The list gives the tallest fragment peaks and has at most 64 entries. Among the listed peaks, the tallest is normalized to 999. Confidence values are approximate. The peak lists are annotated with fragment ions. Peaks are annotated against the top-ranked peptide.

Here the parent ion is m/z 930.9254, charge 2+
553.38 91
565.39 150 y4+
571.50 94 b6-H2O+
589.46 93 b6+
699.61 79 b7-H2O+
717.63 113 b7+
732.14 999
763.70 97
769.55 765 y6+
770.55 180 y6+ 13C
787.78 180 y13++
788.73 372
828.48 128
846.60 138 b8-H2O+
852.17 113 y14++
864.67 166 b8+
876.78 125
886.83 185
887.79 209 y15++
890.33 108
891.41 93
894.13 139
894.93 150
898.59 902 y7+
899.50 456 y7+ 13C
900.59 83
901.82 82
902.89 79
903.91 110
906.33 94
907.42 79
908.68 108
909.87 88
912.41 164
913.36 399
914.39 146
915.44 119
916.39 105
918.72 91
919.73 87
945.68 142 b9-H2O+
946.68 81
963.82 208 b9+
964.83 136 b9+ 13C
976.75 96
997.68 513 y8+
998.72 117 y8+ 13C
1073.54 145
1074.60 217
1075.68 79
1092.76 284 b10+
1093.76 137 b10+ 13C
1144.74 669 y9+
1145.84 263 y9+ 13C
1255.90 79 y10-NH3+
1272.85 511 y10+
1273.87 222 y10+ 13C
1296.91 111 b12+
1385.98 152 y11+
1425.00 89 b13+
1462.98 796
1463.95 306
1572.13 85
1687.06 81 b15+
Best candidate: SAESTLQFVEGM(ox)QFDR (99%)
Mods: oxidation on M12
Matched intensity: 55%
Backbone bonds with an ion: 12 of 15
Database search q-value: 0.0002
Observed mass: 1859.836 Da
Order not fixed by the main ion series: S4-T5, G11-M12, F14-D15

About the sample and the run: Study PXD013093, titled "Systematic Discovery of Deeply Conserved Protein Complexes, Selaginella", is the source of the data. The sample analysed here came from Selaginella moellendorffii. Recorded for this sample: run type: fraction series; material: green tissue; extract: native protein extract, size exclusion chromatography; fraction: SEC fraction 23. The protease here was trypsin. Acquisition instrument: Orbitrap Fusion Lumos. Expect fragment mass errors of up to 0.5 m/z.